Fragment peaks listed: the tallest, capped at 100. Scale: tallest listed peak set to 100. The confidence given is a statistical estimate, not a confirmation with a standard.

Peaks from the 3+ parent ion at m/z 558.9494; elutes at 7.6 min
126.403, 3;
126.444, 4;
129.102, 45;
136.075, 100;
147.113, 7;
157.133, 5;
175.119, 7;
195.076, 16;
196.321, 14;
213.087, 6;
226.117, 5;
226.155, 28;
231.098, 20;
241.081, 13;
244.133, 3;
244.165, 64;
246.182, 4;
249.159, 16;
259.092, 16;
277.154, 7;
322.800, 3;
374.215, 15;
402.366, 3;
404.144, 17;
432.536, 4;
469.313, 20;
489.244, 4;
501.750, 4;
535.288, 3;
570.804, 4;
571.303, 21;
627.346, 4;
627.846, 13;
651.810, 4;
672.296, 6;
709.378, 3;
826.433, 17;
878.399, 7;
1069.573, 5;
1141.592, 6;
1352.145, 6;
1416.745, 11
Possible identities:
1. EEYLADKDNQPKPK: 0.99
PTMs: none
Elemental formula: C73H115N19O26
Theoretical neutral mass: 1673.8261 Da
Precursor mass error: +0.2 ppm
Intensity explained: 72%
Bonds covered: 8 of 13
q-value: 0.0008
Protein: SGT1 protein (SMACR_03192, A0A8S9A196)
Species: Sordaria macrospora
Neutral mass: 1673.826 Da
Termini: one end was not made by the enzyme
Annotated peaks:
y1 +K	147.113
y2 +P	244.165
y4 +PK	469.313
y7 +DNQ	826.433
y9 +DK	1069.573
y9 2+	535.288
y10 2+ +A	570.804
y11 2+ +L	627.346
y12 +Y	1416.745
b2 +EE	259.092
y1-H2O	129.102
y2-H2O	226.155
b2-H2O	241.081
b3-H2O	404.144
a2	231.098
int QP	226.117
int YL-CO	249.159
int YL	277.154
Imm-Y	136.075

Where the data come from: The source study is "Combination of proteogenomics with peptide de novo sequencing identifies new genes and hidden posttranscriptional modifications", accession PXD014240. The sample was taken from Sordaria macrospora. Experimental condition: strain: R19027 (wild type); genotype: wild type; genome: PRJNA391581; material: mycelium; time: 7 days; medium: BMM liquid medium; method: trypsin digestion, pH 8. Proteins were proteolysed with trypsin.